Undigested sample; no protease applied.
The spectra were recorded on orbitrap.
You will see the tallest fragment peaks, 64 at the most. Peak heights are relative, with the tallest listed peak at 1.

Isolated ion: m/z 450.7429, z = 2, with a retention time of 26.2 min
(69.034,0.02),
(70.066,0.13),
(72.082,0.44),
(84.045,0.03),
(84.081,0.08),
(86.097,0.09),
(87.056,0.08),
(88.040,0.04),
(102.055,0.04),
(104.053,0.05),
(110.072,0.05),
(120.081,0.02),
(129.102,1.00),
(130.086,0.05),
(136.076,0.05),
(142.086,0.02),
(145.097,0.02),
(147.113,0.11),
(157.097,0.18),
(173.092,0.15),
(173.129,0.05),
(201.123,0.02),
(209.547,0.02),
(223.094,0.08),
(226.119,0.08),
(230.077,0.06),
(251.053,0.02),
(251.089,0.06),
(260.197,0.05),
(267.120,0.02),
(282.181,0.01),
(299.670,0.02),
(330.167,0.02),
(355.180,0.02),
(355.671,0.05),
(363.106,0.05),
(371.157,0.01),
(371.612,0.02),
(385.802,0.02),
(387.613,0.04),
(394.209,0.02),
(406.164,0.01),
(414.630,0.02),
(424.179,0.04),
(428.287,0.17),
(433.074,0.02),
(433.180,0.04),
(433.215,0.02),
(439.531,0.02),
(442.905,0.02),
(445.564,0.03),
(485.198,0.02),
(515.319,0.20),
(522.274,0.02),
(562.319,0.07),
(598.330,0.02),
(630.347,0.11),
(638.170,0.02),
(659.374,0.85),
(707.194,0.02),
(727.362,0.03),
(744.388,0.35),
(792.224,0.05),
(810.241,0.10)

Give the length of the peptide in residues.
Number of residues: 9.

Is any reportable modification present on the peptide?
Nope.

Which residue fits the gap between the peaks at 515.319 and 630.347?
Measured gap 115.028 versus residue mass 115.027: a match to aspartate (D).

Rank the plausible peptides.
GVNDSPALK [very high]

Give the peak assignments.
70.066 is P immonium; 72.082 is V immonium; 84.081 is K-NH3 immonium; 86.097 is L/I immonium; 87.056 is N immonium; 88.040 is D immonium; 129.102 is a2; 130.086 is y1-NH3; 147.113 is y1; 157.097 is b2; 230.077 is ND internal; 260.197 is y2; 282.181 is PAL internal; 371.157 is DSPA internal; 428.287 is y4; 515.319 is y5; 630.347 is y6; 727.362 is y7-NH3; 744.388 is y7

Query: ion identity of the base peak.
The ion at m/z 129.102 is a2, corresponding to the first 2 residues (GV), charge 1+, minus CO.